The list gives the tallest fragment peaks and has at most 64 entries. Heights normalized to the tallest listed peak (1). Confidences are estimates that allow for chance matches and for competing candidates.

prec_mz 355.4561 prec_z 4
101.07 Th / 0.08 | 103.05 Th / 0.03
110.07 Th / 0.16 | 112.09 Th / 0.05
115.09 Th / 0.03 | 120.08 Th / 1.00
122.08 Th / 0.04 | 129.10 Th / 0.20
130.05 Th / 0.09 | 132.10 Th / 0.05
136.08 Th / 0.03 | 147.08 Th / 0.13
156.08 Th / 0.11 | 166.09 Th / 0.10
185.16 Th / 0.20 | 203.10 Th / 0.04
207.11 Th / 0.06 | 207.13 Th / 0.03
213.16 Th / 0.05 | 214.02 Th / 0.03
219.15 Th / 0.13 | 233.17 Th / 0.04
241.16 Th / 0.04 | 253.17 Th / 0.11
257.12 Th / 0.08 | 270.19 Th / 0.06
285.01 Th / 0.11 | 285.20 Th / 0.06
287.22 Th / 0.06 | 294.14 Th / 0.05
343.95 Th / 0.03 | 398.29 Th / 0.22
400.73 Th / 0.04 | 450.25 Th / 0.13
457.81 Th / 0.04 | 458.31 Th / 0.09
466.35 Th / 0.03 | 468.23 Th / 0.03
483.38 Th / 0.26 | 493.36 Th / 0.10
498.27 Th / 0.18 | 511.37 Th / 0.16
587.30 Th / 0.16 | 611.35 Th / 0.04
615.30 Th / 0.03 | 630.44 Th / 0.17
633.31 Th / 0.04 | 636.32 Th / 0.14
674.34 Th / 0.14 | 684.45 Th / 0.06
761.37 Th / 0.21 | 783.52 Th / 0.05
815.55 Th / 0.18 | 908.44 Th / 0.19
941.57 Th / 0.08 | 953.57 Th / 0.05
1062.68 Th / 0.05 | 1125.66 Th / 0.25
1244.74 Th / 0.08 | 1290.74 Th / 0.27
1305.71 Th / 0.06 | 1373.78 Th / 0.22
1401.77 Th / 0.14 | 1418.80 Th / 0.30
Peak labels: 147.08 [y1 +Q] | 294.14 [y2 +F] | 450.25 [y3 +R] | 587.30 [y4 +H] | 674.34 [y5 +S] | 761.37 [y6 +S] | 908.44 [y7 +F] | 1305.71 [y10 +RKL] | 270.19 [b2 +LR] | 398.29 [b3 +K] | 511.37 [b4 +L] | 1125.66 [b9] | 130.05 [y1-NH3] | 253.17 [b2-NH3] | 493.36 [b4-H2O] | 483.38 [a4] | 1418.80 [p] | 285.20 [int. RK] | 468.23 [int. SSHR] | 101.07 [immonium Q] | 110.07 [immonium H] | 112.09 [immonium R-NH3] | 120.08 [immonium F]
Candidates, best first:
#1 LRKLFSSHRFQ: 0.99
Modified residues: none; Elemental formula: C65H103N21O15; Theoretical neutral mass: 1417.7943 Da; Precursor error: +0.7 ppm; Cleavages seen: 10 of 10; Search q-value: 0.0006; Source protein: Voltage-gated hydrogen channel 1 (HVCN1, Q96D96); Residues: 92-102; Neutral mass: 1417.795 Da; Order not shown by the fragments: none

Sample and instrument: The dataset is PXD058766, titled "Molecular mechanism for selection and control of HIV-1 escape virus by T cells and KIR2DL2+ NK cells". Organisms in this study: Homo sapiens and Human immunodeficiency virus 1. Conditions of this sample: strain: CD4.221-C*12:02; material: B lymphoblastoid cells; treatment: HIV-1 NL4-3 PolV472A infection; genotype: virus Pol V472A mutant; time: 3 days post infection; extract: HLA class I peptides (W6/32 immunoprecipitation); fraction: odd fraction pool. Digestion protocol: none (no protease). Instrument = Q Exactive HF.